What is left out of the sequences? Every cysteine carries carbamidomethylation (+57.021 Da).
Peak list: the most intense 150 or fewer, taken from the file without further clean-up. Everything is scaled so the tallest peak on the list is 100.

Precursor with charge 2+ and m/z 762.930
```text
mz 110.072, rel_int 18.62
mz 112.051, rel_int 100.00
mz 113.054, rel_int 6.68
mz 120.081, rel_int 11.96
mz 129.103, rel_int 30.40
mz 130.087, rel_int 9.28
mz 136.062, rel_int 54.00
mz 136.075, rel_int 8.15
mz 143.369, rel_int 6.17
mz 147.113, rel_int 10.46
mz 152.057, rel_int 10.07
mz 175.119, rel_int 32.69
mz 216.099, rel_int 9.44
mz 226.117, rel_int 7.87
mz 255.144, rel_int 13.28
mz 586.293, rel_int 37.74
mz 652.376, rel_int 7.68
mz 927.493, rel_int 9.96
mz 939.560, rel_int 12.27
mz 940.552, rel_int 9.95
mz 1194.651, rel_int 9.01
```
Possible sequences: {"TNRLIIIDEANPR": "90%"}
Modified residues: none
Matched intensity: 28%
Backbone bonds with an ion: 4 of 12
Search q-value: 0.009
From protein: Acetoin:2,6-dichlorophenolindophenol oxidoreductase subunit beta (acoB, O34591)
Species: Bacillus subtilis
Order not fixed by the main ion series: T1-N2, R3-I5, I6-D8, E9-P12
Ions assigned: y5 586.293, y1 175.119, y2-NH3 255.144, b8 939.560, y8 927.493, b2 216.099

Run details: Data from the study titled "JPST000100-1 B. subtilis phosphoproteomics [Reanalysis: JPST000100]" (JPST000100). Sample organism: Bacillus subtilis. Bacterial protein digestion, phosphopeptide enrichment, LC-MS/MS on a TripleTOF 5600. Conditions of this sample: extract: phosphopeptide enrichment. The enzyme used for digestion was trypsin. Spectra were acquired on TripleTOF 5600.